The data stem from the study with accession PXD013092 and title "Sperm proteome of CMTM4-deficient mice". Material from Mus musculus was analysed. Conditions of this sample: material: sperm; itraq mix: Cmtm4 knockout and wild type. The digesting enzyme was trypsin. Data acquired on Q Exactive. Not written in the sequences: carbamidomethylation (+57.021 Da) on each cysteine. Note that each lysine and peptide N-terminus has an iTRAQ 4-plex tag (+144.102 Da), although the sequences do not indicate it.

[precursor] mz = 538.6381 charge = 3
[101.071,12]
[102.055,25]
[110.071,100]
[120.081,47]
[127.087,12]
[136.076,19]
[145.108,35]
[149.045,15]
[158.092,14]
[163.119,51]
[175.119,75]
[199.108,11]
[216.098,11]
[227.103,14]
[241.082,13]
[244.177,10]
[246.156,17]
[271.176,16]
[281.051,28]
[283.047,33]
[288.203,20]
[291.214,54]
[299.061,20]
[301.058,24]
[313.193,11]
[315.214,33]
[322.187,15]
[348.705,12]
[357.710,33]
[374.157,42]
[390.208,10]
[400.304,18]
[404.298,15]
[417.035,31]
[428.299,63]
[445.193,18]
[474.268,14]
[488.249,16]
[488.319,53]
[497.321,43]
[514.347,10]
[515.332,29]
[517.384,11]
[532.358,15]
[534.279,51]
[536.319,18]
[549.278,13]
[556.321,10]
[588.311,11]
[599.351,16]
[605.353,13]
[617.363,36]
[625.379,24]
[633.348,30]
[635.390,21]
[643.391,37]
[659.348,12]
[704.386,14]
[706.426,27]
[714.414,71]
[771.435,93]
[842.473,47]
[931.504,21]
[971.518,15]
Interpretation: VALSQEAGPETVLR
Posterior probability: 0.99
Next best: none
Chemical formula: C67[13C]3H120N19[15N]O23
Theoretical neutral mass: 1612.8906 Da
Error: +1.1 ppm
Protein: RUS family member 1 (Rusf1, Q91W34)
Stretches of unproven order: T11-V12
What each peak is: y1 (175.12); y2 (288.20); y4 (488.32); y5 (617.36); y6 (714.41); y6 2+ (357.71); y7 (771.44); y8 (842.47); y9 (971.52); b1 (244.18); b2 (315.21); b3 (428.30); b4 (515.33); b5 (643.39); y1-NH3 (158.09); y2-NH3 (271.18); y5-H2O (599.35); y6-H2O 2+ (348.71); b4-H2O (497.32); b5-H2O (625.38); a3 (400.30); internal PE-CO (199.11); internal SQ (216.10); internal PE (227.10); immonium Q (101.07); immonium E (102.06); tag ion (145.11)